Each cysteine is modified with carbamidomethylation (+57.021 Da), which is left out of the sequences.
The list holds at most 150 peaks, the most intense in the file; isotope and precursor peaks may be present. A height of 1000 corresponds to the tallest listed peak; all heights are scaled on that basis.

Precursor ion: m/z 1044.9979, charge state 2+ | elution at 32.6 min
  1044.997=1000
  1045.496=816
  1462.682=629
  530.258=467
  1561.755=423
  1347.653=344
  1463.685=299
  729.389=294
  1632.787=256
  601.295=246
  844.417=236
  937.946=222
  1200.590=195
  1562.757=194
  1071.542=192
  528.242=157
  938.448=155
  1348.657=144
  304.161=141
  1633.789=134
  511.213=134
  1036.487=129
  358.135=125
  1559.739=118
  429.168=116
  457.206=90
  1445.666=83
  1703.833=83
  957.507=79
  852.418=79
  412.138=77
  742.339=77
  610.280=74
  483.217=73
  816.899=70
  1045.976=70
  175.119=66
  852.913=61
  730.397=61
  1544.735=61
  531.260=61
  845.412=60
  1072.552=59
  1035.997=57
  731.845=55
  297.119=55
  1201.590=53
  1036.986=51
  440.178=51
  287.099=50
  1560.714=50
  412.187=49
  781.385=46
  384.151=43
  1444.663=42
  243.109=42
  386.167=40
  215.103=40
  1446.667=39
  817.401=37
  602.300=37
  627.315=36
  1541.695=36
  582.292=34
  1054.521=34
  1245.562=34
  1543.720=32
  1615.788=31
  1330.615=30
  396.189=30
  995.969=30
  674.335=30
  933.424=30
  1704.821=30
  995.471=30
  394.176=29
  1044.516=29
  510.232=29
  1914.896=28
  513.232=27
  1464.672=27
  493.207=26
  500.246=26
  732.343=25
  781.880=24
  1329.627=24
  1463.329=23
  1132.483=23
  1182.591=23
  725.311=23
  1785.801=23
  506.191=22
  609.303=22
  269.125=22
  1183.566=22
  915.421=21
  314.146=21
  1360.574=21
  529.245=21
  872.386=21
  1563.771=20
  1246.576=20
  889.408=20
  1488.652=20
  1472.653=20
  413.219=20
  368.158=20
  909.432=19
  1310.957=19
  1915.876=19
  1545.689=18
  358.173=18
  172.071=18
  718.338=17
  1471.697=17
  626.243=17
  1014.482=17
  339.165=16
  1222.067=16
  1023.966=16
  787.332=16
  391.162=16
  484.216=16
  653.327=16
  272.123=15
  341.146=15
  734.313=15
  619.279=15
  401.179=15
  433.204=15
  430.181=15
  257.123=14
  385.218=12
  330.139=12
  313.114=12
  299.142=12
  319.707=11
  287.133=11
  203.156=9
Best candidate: VDGNAAVDFENIDKAPEER
Probability correct: 99%
Chemical formula: C88H137N25O34 | Calculated monoisotopic mass: 2087.9760 Da | Precursor error: +2.5 ppm | Share of listed intensity explained: 87% | Species: Anaerostipes caccae | Order not shown by the fragments: none
Peak annotations:
* 175.119 = y_1
* 304.161 = y_2
* 433.204 = y_3
* 530.258 = y_4
* 601.295 = y_5
* 729.389 = y_6
* 844.417 = y_7
* 957.507 = y_8
* 1071.542 = y_9
* 1200.590 = y_10
* 1347.653 = y_11
* 674.335 = y_11++
* 1462.682 = y_12
* 731.845 = y_12++
* 1561.755 = y_13
* 781.385 = y_13++
* 1632.787 = y_14
* 816.899 = y_14++
* 1703.833 = y_15
* 852.418 = y_15++
* 909.432 = y_16++
* 937.946 = y_17++
* 995.471 = y_18++
* 215.103 = b_2
* 272.123 = b_3
* 386.167 = b_4
* 457.206 = b_5
* 528.242 = b_6
* 627.315 = b_7
* 742.339 = b_8
* 889.408 = b_9
* 1132.483 = b_11
* 1245.562 = b_12
* 1559.739 = b_15
* 1914.896 = b_18
* 287.133 = y_2-NH3
* 513.232 = y_4-NH3
* 1054.521 = y_9-NH3
* 1182.591 = y_10-H2O
* 1183.566 = y_10-NH3
* 1329.627 = y_11-H2O
* 1330.615 = y_11-NH3
* 1444.663 = y_12-H2O
* 1445.666 = y_12-NH3
* 1543.720 = y_13-H2O
* 1544.735 = y_13-NH3
* 368.158 = b_4-H2O
* 440.178 = b_5-NH3
* 510.232 = b_6-H2O
* 511.213 = b_6-NH3
* 609.303 = b_7-H2O
* 610.280 = b_7-NH3
* 725.311 = b_8-NH3
* 872.386 = b_9-NH3
* 358.173 = a_4
* 500.246 = a_6
* 1035.997 = parent-H2O++
* 1036.487 = parent-NH3++
* 1044.997 = parent++
* 172.071 = int. GN
* 243.109 = int. GNA
* 257.123 = int. NAA
* 287.099 = int. DGN
* 314.146 = int. GNAA
* 358.135 = int. DGNA
* 391.162 = int. FEN
* 506.191 = int. DFEN
* 529.245 = b_6 isotope
* 531.260 = y_4 isotope
* 602.300 = y_5 isotope
* 730.397 = y_6 isotope
* 732.343 = y_12++ isotope
* 781.880 = y_13++ isotope
* 817.401 = y_14++ isotope
* 852.913 = y_15++ isotope
* 938.448 = y_17++ isotope
* 995.969 = y_18++ isotope
* 1036.986 = parent-NH3++ isotope
* 1045.496 = parent++ isotope
* 1072.552 = y_9 isotope
* 1201.590 = y_10 isotope
* 1246.576 = b_12 isotope
* 1348.657 = y_11 isotope
* 1446.667 = y_12-NH3 isotope
* 1463.685 = y_12 isotope
* 1562.757 = y_13 isotope
* 1563.771 = y_13 2nd isotope
* 1633.789 = y_14 isotope

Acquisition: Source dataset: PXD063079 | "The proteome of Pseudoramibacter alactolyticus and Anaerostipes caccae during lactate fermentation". Organisms in this study: Anaerostipes caccae and Pseudoramibacter alactolyticus. The sample: material: cells; time: mid-exponential phase. Peptides were generated by digestion with trypsin. MS/MS on Q Exactive, fragmentation by HCD.